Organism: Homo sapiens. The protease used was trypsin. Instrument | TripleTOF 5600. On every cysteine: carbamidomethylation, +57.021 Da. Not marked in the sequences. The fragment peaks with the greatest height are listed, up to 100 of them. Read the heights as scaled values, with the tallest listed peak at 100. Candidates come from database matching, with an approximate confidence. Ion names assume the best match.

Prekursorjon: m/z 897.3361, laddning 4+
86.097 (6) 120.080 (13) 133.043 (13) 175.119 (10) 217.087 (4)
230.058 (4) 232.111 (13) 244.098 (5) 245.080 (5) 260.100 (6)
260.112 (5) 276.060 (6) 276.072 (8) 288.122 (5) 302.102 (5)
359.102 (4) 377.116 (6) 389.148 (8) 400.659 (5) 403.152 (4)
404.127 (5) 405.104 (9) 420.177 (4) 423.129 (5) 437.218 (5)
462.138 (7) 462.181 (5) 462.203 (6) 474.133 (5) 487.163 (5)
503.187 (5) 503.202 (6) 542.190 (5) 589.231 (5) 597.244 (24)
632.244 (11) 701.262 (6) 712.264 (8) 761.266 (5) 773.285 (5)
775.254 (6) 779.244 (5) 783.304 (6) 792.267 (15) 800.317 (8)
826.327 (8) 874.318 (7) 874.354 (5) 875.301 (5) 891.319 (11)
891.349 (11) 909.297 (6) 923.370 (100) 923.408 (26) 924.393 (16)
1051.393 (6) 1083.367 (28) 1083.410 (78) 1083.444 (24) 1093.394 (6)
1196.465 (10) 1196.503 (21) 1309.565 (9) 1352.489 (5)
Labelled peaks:
  86.097 imm(L/I)
  120.080 imm(F)
  133.043 a1
  175.119 y1
  232.111 a2
  389.148 b3
  405.104 int CDE
  437.218 y3
  462.181 y7^2
  487.163 int CPND
  503.187 b4
  597.244 y4
  632.244 b5
  712.264 y5
  792.267 b6
  826.327 y6
  874.318 b7-NH3
  891.319 b7
  923.370 y7
  1083.410 y8
  1196.465 y9
  1309.565 y10
Likeliest peptide: CVENECVCDEGFTGEDCSELICPNDCFDR (confidence 99%)
Mods: only the fixed ones
Monoisotopic mass: 3585.3193 Da
Mass error: -1.1 ppm
Bond coverage: 14 of 28
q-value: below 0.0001
Source protein: Tenascin (TNC, P24821)
Position in protein: 294-322
Taxon: Homo sapiens